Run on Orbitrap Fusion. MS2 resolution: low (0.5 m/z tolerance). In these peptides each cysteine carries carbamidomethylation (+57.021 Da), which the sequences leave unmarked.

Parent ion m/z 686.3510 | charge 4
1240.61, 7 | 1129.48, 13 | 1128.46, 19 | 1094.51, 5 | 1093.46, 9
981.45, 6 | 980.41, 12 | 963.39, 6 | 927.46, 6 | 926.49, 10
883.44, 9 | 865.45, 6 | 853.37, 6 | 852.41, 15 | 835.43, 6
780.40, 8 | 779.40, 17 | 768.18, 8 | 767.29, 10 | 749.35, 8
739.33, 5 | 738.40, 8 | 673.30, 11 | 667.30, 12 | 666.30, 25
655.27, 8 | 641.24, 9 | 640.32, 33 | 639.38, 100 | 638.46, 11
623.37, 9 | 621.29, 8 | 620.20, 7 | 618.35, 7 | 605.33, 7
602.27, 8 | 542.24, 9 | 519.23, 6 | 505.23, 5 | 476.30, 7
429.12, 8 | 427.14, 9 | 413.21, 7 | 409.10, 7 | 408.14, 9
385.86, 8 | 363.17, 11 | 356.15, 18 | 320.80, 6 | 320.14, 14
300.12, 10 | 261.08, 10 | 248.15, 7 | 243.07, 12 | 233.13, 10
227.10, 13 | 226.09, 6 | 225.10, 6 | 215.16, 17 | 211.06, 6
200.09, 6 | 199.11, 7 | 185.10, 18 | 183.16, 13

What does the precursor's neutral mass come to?
2741.375 Da = 4 × (m/z − 1.00728).

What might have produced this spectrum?
EK[Label:13C(6)15N(2)]PYFPIPEEYTFIQNVPLEDR[Label:13C(6)15N(4)], high, 99%

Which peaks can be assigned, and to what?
[(639.38, "y5+"), (640.32, "y5+ isotope"), (185.10, "y1+"), (215.16, "y3++"), (852.41, "y7+"), (320.14, "y5++"), (980.41, "y8+ or b8+"), (673.30, "b5+"), (363.17, "b3+"), (300.12, "y2+"), (1093.46, "y9+"), (542.24, "y4+"), (883.44, "b7+"), (429.12, "y3+"), (621.29, "y5-H2O+ or y10++"), (655.27, "b5-H2O+"), (385.86, "b6++"), (738.40, "y6+"), (248.15, "b2-H2O+"), (1240.61, "y10+"), (835.43, "y7-NH3+"), (865.45, "b7-H2O+"), (853.37, "y7+ isotope"), (1094.51, "y9+ isotope")]

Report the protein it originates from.
Heterogeneous nuclear ribonucleoprotein U (HNRNPU, Q00839), residues 463 to 484.

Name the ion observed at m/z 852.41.
The peak at m/z 852.41 belongs to y7+, i.e. the last 7 residues (NVPLEDR), charge 1+.